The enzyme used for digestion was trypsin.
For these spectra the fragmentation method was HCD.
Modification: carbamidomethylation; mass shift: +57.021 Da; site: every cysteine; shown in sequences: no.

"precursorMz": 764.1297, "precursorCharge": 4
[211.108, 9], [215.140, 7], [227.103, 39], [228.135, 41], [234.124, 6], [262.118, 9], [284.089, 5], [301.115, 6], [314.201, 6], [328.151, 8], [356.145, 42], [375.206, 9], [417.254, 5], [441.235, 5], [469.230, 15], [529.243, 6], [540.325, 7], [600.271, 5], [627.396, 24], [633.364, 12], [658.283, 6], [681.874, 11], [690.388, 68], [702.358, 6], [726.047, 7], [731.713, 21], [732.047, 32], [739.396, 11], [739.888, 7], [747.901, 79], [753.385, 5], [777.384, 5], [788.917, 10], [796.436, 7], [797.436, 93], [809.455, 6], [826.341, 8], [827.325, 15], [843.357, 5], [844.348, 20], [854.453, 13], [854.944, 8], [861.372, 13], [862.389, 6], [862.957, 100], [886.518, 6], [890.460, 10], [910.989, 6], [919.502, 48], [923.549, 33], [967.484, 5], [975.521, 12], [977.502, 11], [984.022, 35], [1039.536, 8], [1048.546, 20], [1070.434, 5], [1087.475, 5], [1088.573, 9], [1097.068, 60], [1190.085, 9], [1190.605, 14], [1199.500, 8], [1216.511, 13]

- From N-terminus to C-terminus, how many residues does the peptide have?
  26 residues long.

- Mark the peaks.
  417.254 -> y(3)+ | 627.396 -> y(5)+ | 314.201 -> y(5)++ | 923.549 -> y(8)+ | 540.325 -> y(9)++ | 633.364 -> y(10)++ | 690.388 -> y(11)++ | 747.901 -> y(12)++ | 797.436 -> y(13)++ | 862.957 -> y(14)++ | 919.502 -> y(15)++ | 984.022 -> y(16)++ | 1048.546 -> y(17)++ | 1097.068 -> y(18)++ | 731.713 -> y(18)+++ | 1190.085 -> y(20)++ | 228.135 -> b(2)+ | 375.206 -> b(3)+ | 861.372 -> b(8)+ | 1087.475 -> b(10)+ | 1216.511 -> b(11)+ | 809.455 -> y(7)-NH3+ | 681.874 -> y(11)-NH3++ | 739.396 -> y(12)-NH3++ | 788.917 -> y(13)-NH3++ | 854.453 -> y(14)-NH3++ | 910.989 -> y(15)-NH3++ | 975.521 -> y(16)-NH3++ | 1039.536 -> y(17)-H2O++ | 211.108 -> b(2)-NH3+ | 529.243 -> b(5)-NH3+ | 658.283 -> b(6)-NH3+ | 843.357 -> b(8)-H2O+ | 844.348 -> b(8)-NH3+ | 1070.434 -> b(10)-NH3+ | 1199.500 -> b(11)-NH3+ | 227.103 -> int EP | 234.124 -> int NF-CO | 262.118 -> int NF | 301.115 -> int NGE | 356.145 -> int EPE | 469.230 -> int PEEL | 600.271 -> int PEELM | 732.047 -> y(18)+++ iso1

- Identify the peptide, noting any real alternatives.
  LNFNGEGEPEELMVDNWRPAQPLKNR
Confidence: 99%